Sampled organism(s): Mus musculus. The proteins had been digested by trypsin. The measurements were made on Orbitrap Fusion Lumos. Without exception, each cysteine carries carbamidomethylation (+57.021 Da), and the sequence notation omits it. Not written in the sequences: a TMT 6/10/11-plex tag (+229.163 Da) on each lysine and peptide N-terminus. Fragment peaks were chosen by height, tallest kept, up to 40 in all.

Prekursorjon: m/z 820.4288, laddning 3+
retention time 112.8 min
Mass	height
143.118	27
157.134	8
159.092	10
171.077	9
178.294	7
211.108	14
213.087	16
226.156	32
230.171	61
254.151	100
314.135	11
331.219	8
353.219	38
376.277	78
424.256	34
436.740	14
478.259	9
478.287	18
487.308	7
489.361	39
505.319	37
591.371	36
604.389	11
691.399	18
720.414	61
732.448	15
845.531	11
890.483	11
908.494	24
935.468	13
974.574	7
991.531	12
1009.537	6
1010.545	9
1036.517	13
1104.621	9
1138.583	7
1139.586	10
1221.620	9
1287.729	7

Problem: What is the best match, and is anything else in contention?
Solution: TFLETSTETALTN(deam)EWEK (probable, 95%)

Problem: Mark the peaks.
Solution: y1 (376.277), y2 (505.319), y3 (691.399), y5 (935.468), y6 (1036.517), b1 (331.219), b2 (478.287), b3 (591.371), b4 (720.414), b6 (908.494), b7 (1009.537), b8 (1138.583), y2-H2O (487.308), b6-H2O (890.483), b7-H2O (991.531), b9-H2O (1221.620), imm W (159.092), tag ion (230.171), b8 M+1 (1139.586)

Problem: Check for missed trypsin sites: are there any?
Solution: Missed cleavages: none.

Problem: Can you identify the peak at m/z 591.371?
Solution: For m/z 591.371, the assignment is b3: the first 3 residues (TFL), charge 1+.

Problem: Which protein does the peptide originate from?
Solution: Band 4.1-like protein 3 (Epb41l3, Q9WV92), residues 580 to 596.